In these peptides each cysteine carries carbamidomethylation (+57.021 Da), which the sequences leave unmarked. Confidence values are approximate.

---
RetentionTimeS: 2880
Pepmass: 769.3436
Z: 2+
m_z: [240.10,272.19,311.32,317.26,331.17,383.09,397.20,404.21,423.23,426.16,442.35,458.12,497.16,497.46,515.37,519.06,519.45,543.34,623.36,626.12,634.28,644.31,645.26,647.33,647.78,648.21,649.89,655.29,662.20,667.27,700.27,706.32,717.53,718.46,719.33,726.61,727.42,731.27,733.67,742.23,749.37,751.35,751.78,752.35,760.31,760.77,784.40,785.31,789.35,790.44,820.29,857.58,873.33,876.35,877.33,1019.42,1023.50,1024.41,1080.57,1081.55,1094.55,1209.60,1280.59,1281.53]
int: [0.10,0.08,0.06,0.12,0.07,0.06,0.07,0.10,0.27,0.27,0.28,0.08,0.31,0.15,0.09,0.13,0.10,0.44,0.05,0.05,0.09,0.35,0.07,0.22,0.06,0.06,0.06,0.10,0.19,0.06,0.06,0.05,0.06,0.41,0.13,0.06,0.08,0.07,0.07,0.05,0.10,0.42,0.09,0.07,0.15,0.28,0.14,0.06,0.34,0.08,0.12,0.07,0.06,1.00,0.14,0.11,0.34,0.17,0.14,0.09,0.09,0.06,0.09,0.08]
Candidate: EQADAFSAAQDSAAR
Est. probability: 99%
Other candidates: none
Theoretical neutral mass: 1536.6805 Da
Mass error: -5.1 ppm
Bonds covered: 11 of 14
From protein: beta-glucosidase (AB1Y20_007287, A0AB34IWW3)
Residues: 635-649
Peak assignments: y9 = 876.35 | y7 = 718.46 | b6-18 = 644.31 | y8 = 789.35 | y10 = 1023.50 | b5-18 = 497.16 | b4-18 = 426.16 | y6 = 647.33 | b6 = 662.20 | y10 isotope = 1024.41 | parent-18^2+ = 760.31 | y9 isotope = 877.33 | y7 isotope = 719.33 | b8 = 820.29 | y3 = 317.26 | b10 = 1019.42 | y4 = 404.21 | b2-18 = 240.10 | b7 = 749.37 | b5 = 515.37 | y11 = 1094.55 | y13 = 1280.59 | a6 = 634.28 | y8 isotope = 790.44 | y13 isotope = 1281.53 | b7-18 = 731.27 | b9-18 = 873.33 | y12 = 1209.60 | y7-18 = 700.27

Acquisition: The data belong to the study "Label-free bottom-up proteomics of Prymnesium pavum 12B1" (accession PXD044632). Sample: Prymnesium parvum. Conditions of this sample: strain: 12B1; material: lyophilized cell pellet; extract: tryptic peptides (urea/SDS lysate). Cleaved with trypsin. Instrument: Orbitrap Fusion, CID. Fragments were measured at unit resolution, so match them within 0.5 m/z.